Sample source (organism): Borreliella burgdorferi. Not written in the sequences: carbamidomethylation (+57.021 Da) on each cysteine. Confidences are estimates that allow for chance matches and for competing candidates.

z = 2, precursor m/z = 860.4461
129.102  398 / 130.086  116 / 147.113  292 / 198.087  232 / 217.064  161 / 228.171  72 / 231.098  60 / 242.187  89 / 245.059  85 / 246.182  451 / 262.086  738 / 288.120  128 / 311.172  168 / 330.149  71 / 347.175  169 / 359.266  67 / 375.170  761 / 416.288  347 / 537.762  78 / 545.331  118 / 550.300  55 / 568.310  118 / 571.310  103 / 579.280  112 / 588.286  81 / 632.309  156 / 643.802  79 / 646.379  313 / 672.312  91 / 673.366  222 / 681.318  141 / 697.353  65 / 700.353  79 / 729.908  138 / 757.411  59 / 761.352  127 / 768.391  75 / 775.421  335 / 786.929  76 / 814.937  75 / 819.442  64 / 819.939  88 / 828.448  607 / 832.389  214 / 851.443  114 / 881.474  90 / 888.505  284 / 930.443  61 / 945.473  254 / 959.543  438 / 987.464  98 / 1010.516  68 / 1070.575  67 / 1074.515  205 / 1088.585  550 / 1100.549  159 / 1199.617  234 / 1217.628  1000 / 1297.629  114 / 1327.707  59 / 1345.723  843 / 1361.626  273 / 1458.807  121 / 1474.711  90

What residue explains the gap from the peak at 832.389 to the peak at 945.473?
The gap amounts to 113.084; the matching residue is leucine or isoleucine (L/I) at residue mass 113.084.

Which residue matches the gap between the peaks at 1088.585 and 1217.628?
The gap equals 129.043 and corresponds to glutamate (E), which has a residue mass of 129.043.

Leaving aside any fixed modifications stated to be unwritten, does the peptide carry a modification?
Yes (oxidation on M1).

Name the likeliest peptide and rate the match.
1. M(ox)NIKEEAIETEGIVK: 0.99

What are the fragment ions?
y1-H2O 129.102
y1-NH3 130.086
y1 147.113
b2-CH4SO 198.087
y2-H2O 228.171
int. ET 231.098
int. IK 242.187
b2-NH3 245.059
y2 246.182
b2 262.086
int. TEG 288.120
b3-CH4SO 311.172
a3 347.175
y3 359.266
b3 375.170
y4 416.288
b9++ 537.762
y5 545.331
b5-CH4SO 568.310
b10-H2O++ 579.280
b10++ 588.286
b5 632.309
b11-H2O++ 643.802
y6 646.379
b12-H2O++ 672.312
y12++ 673.366
b12++ 681.318
b6-CH4SO 697.353
y13++ 729.908
y7-H2O 757.411
b6 761.352
b7-CH4SO 768.391
y7 775.421
y14++ 786.929
parent-CH4SO++ 828.448
b7 832.389
parent-H2O++ 851.443
b8-CH4SO 881.474
y8 888.505
b8 945.473
y9 959.543
b9-CH4SO 1010.516
y10-H2O 1070.575
b9 1074.515
y10 1088.585
y11-H2O 1199.617
y11 1217.628
b12-CH4SO 1297.629
y12-H2O 1327.707
y12 1345.723
b12 1361.626
y13 1458.807
b13 1474.711

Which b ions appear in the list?
b2, b3, b5, b6, b7, b8, b9, b10, b12 and b13.